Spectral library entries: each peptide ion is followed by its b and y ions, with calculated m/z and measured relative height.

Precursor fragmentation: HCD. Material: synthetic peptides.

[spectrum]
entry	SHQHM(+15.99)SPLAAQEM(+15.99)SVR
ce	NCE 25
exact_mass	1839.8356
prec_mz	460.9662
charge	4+
        MZ      int % annotation
  503.2322        100       b9^2
  538.7507         53      b10^2
  467.7136         47       b8^2
  637.2974         33         y5
  361.2194         30         y3
  508.2548         25         y4
  602.7800         16      b11^2
  454.2187         10       y8^2
  175.1190          8         y1
  362.6452          8       b6^2
  667.3013          8      b12^2
  411.1716          7       b7^2
  274.1874          6         y2
  254.6310          5       y4^2
  724.2831          5         b6
  765.3560          5         y6
  225.0982          4         b2
  383.1816          4       y6^2
  213.0885          3       b5^3
  319.1523          3       y5^2
  359.5029          3      b10^3
  319.1292          2       b5^2
  490.2157          2         b4
  934.4200          2         b8
 1005.4571          2         b9
 1076.4941          2        b10
  335.8239          1       b9^3

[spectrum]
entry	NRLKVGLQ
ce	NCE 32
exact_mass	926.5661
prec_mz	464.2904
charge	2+
        MZ      int % annotation
  147.0764        100         y1
  781.5043         47         b7
  512.3303         33         b4
  668.4202         30         b6
  611.3987         23         b5
  260.1605         12         y2
  271.1513         12         b2
  391.2558         12       b7^2
  384.2354         10         b3
  334.7137          5       b6^2
  657.4294          5         y6
  317.1819          4         y3
  416.2504          4         y4
  544.3453          4         y5
  306.2030          1       b5^2

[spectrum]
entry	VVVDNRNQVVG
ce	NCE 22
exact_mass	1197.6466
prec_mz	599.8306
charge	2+
        MZ      int % annotation
  512.7803        100       b9^2
  463.2462         71       b8^2
 1024.5535         47         b9
 1000.5170         39         y9
  562.3146         34      b10^2
  199.1441         30         b2
  925.4850         28         b8
  175.1077         21         y2
  901.4486         13         y8
  500.7621         10       y9^2
  298.2125          5         b3
  786.4217          4         y7
  274.1761          3         y3
  413.2395          2         b4
  672.3787          2         y6
  797.4265          2         b7
  683.3835          1         b6
 1099.5854          1        y10

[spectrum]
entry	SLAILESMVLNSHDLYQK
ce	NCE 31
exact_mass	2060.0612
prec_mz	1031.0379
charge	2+
        MZ      int % annotation
  272.1605        100         b3
  385.2445         47         b4
 1117.5636         38         y9
 1434.7046         37        y12
  201.1234         36         b2
 1563.7472         32        y13
 1004.4796         26         y8
 1216.6321         26        y10
 1676.8312         22        y14
 1347.6726         16        y11
  890.4366         15         y7
  838.9193         14      y14^2
  803.4046         13         y6
  551.3188         12         y4
  666.3457         12         y5
  147.1128         11         y1
  498.3286         10         b5
  275.1714          9         y2
  438.2347          9         y3
  987.5219          8      y17^2
  782.3772          7      y13^2
 1623.8411          7        b15
  895.4613          6      y15^2
 1510.7570          6        b14
 1786.9044          5        b16
  627.3712          4         b6
  717.8559          4      y12^2

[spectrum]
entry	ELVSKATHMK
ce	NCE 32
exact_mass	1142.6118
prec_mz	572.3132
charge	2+
        MZ      int % annotation
  802.4240        100         y7
  243.1339         82         b2
  901.4924         55         y8
  451.2498         53       y8^2
  587.2970         42         y5
  278.1533         32         y2
  401.7156         25       y7^2
  715.3920         25         y6
  147.1128         24         y1
  507.7919         21       y9^2
  516.2599         17         y4
  415.2122         16         y3
  342.2024         10         b3
  433.7402         10       b8^2
  866.4730         10         b8
  499.2604          9       b9^2
  997.5135          9         b9
  358.1996          6       y6^2
  628.3665          4         b6
  429.2344          3         b4
  729.4141          3         b7

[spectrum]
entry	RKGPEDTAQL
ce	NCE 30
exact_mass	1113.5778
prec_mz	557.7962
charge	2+
        MZ      int % annotation
  492.2489        100       b9^2
  855.4319         85         b8
  428.2196         34       b8^2
  683.3471         31         b6
  260.1605         29         y2
  784.3948         18         b7
  983.4905         17         b9
  568.3202         16         b5
  392.7010         13       b7^2
  132.1019          9         y1
  285.2033          7         b2
  342.1772          5       b6^2
  331.1976          3         y3
  342.2248          3         b3
  432.2453          3         y4

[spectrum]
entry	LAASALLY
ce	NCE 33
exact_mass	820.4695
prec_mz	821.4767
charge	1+
        MZ      int % annotation
  414.2347        100         b5
  343.1976         51         b4
  527.3188         49         b6
  185.1284         19         b2
  295.1652         17         y2
  256.1656         16         b3
  182.0812          4         y1

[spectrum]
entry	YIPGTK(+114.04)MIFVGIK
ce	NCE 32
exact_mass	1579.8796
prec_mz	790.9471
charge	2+
        MZ      int % annotation
  652.8734        100      y11^2
 1304.7395         17        y11
  317.2183          7         y3
  147.1128          6         y1
  807.4797          5         y7
 1207.6868          5        y10
  563.3552          4         y5
  676.4392          4         y6
  277.1547          3         b2
  416.2867          3         y4
  575.8363          3       y9^2
 1049.6176          3         y8
  260.1969          2         y2
 1150.6653          2         y9
  525.3124          1       y8^2
  604.3470          1      y10^2

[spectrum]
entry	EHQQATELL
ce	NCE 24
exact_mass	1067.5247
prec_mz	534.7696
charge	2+
        MZ      int % annotation
  824.3533        100         b7
  937.4374         46         b8
  245.1860         31         y2
  132.1019         28         y1
  412.6803         25       b7^2
  469.2223         25       b8^2
  594.2631         11         b5
  695.3107         10         b6
  395.1674          5         b3
  523.2260          4         b4
  348.1590          3       b6^2
  374.2286          3         y3
  267.1088          2         b2
  475.2762          2         y4

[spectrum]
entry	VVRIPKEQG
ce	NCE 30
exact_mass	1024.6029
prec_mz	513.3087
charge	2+
        MZ      int % annotation
  822.5196        100         b7
  693.4770         99         b6
  475.7927         78       b8^2
  468.3293         73         b4
  204.0979         61         y2
  355.2452         47         b3
  411.7634         45       b7^2
  558.2882         40         y5
  827.4734         24         y7
  199.1441         20         b2
  333.1405         20         y3
  347.2421         14       b6^2
  671.3723         14         y6
  565.3820         13         b5
  461.2354          9         y4
  414.2403          6       y7^2
  283.1947          5       b5^2

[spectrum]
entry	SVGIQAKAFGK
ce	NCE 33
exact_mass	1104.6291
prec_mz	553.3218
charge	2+
        MZ      int % annotation
  919.5359        100         y9
  244.1292         81         b3
  749.4304         77         y7
  460.2716         65       y9^2
  621.3719         60         y6
  187.1077         59         b2
  422.2398         36         y4
  550.3348         33         y5
  204.1343         30         y2
  147.1128         26         y1
  351.2027         25         y3
  375.2189         14       y7^2
  509.8058         13      y10^2
  431.7609         12       y8^2
  862.5145         11         y8
  357.2133          9         b4
  902.5094          9         b9
  755.4410          8         b8
  959.5309          4        b10
  451.7584          3       b9^2
  485.2718          2         b5
  556.3090          2         b6
  684.4039          2         b7

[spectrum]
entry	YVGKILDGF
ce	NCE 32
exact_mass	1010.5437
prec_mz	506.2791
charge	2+
        MZ      int % annotation
  749.4192        100         y7
  166.0863         34         y1
  848.4876         22         y8
  223.1077         19         y2
  263.1390         17         b2
  451.2187         10         y4
  564.3028          7         y5
  338.1347          6         y3
  561.3395          6         b5
  674.4236          6         b6
  692.3978          4         y6
  789.4505          3         b7
  448.2554          2         b4
  846.4720          2         b8
  320.1605          1         b3